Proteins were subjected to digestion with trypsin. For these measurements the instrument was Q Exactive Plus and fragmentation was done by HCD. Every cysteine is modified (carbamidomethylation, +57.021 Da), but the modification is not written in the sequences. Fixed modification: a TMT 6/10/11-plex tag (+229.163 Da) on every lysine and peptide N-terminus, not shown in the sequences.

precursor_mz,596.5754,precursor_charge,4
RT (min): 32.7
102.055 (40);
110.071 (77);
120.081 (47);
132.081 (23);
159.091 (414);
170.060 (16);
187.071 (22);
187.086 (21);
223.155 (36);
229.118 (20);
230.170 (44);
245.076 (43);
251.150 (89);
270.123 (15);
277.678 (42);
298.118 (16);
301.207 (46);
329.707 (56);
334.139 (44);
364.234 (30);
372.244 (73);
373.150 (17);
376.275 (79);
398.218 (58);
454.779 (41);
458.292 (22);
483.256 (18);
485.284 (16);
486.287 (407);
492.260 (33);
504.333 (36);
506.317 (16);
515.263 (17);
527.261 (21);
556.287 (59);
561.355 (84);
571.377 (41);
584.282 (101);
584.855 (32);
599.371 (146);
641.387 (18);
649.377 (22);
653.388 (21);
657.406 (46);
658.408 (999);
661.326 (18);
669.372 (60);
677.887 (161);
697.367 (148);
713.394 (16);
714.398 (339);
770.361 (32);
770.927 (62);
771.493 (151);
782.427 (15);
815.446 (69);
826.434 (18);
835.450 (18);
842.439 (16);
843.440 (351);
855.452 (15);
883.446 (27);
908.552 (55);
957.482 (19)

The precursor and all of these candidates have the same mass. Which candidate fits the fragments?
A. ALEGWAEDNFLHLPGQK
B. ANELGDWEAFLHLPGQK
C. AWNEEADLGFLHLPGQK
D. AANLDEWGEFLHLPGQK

AANLDEWGEFLHLPGQK, choice D.

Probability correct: 99%
Fragment ions:
mz,ion
102.055,imm. E
110.071,imm. H
120.081,imm. F
159.091,imm. W
187.071,int(GE)
223.155,int(LH-CO)
229.118,int(LD)
230.170,whole tag
245.076,int(DE)
251.150,int(LH)
301.207,b1+
329.707,y4++
334.139,int(GEF)
364.234,int(LHL)
372.244,b2+
373.150,int(EWG)
376.275,y1+
398.218,int(FLH)
454.779,y6++
458.292,a3+
486.287,b3+
504.333,y2+
527.261,int(EFLH)
561.355,y3+
571.377,a4+
584.855,y8++
599.371,b4+
641.387,y4-NH3+
649.377,y9++
658.408,y4+
669.372,y10-NH3++
677.887,y10++
697.367,b5-NH3+
714.398,b5+
770.927,y11++
771.493,y5+
815.446,a6+
835.450,y12++
843.440,b6+
908.552,y6+